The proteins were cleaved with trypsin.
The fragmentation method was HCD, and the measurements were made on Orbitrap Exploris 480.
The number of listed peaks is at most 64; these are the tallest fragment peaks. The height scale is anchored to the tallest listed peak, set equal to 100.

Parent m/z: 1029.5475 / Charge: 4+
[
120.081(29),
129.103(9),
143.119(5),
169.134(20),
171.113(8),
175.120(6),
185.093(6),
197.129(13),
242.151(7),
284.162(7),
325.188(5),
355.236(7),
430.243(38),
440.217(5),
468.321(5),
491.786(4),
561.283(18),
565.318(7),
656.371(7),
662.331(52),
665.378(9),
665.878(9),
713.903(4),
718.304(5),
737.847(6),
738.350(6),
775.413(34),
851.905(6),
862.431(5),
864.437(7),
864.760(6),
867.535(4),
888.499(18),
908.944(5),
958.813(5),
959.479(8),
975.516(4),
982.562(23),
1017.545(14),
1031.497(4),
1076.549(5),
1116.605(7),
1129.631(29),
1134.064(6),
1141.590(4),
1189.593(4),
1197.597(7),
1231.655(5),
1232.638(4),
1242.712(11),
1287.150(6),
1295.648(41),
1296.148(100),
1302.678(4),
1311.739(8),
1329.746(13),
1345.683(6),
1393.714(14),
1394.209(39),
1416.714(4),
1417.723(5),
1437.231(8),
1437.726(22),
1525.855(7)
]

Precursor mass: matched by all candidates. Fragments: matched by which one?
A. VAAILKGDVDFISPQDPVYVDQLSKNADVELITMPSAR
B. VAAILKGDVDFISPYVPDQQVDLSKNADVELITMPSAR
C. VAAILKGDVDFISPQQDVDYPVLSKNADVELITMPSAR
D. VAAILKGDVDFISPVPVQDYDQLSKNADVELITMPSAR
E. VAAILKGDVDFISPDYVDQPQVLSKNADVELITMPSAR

The answer is D. Matches (b and y ions) = 27 for A, 27 for B, 27 for C, 29 for D and 27 for E.

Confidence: 0.99
Labelled peaks:
- y23^2 isotope, 1296.148
- y6, 662.331
- y23^2, 1295.648
- y25^2 isotope, 1394.209
- y4, 430.243
- y7, 775.413
- b11, 1129.631
- imm. F, 120.081
- b10, 982.562
- y26^2 isotope, 1437.726
- int(PV-28), 169.134
- y5, 561.283
- y8, 888.499
- y25^2, 1393.714
- y9, 1017.545
- b13, 1329.746
- int(PV), 197.129
- b12, 1242.712
- b13^2 isotope, 665.878
- b13^2, 665.378
- b13-18, 1311.739
- b2, 171.113
- y26^2, 1437.231
- b3, 242.151
- int(SPV), 284.162
- b11^2, 565.318
- b4, 355.236
- b15, 1525.855
- y10, 1116.605
- b13-18^2, 656.371
- y21^2, 1197.597
- y23-17^2, 1287.150
- int(SP), 185.093
- y1, 175.120
- int(PVQDYD), 718.304
- int(PVQD), 440.217
- a2, 143.119
- b30^3, 1076.549
- int(PVQ), 325.188
- y13 isotope, 1417.723
- b5, 468.321
- b10^2, 491.786
- b9, 867.535
- y13, 1416.714
- b14^2, 713.903
- y12, 1302.678